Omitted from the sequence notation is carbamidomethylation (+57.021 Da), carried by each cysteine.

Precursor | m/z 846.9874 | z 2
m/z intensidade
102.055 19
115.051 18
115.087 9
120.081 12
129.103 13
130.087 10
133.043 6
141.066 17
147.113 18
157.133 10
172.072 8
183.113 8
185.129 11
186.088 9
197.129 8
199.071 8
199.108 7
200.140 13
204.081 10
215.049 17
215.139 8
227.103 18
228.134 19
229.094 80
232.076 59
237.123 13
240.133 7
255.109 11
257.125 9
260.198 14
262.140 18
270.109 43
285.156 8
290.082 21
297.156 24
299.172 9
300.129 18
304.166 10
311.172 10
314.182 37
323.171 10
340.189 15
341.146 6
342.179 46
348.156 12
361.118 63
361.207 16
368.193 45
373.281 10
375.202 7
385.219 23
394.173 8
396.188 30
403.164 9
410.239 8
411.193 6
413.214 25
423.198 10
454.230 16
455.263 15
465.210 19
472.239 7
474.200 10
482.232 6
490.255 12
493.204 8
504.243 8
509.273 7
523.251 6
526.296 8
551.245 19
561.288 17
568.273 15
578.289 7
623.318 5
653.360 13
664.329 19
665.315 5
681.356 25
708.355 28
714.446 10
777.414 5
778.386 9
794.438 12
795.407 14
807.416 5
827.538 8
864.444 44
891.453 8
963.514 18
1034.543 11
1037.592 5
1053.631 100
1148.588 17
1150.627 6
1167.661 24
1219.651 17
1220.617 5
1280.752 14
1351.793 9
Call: GGNIALNPELNNLIIK (confident)
Molecular formula: C75H129N21O23; Explained intensity: 39%; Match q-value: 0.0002; Precursor neutral mass: 1691.960 Da; Residues the ladder does not order: P8-E9, N11-L13
Fragment matches: 147.113 (y(1)), 260.198 (y(2)), 373.281 (y(3)), 714.446 (y(6)), 827.538 (y(7)), 1053.631 (y(9)), 1167.661 (y(10)), 1280.752 (y(11)), 1351.793 (y(12)), 115.051 (b(2)), 229.094 (b(3)), 342.179 (b(4)), 413.214 (b(5)), 526.296 (b(6)), 129.103 (y(1)-H2O), 130.087 (y(1)-NH3), 1150.627 (y(10)-NH3), 396.188 (b(5)-NH3), 509.273 (b(6)-NH3), 623.318 (b(7)-NH3), 314.182 (a(4)), 385.219 (a(5)), 285.156 (internal-GNI), 299.172 (internal-NIA), 340.189 (internal-PEL), 341.146 (internal-NPE), 454.230 (internal-LNPE), 455.263 (internal-LNNL), 568.273 (internal-PELNN), 681.356 (internal-PELNNL), 102.055 (imm. E)
Probably mixed in: ACEIANAVGVFAEVDK (2+, m/z 846.92): 232.076 (b(2)), 262.140 (y(2)), 361.118 (b(3)), 361.207 (y(3)), 474.200 (b(4)), 561.288 (y(5)), 708.355 (y(6)), 864.444 (y(8)), 963.514 (y(9)), 1148.588 (y(11))

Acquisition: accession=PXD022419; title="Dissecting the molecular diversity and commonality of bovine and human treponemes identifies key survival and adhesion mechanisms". The sample: organism: Treponema pedis; material: cell pellet. The protein sample was treated with trypsin for digestion. Data were collected on Q Exactive.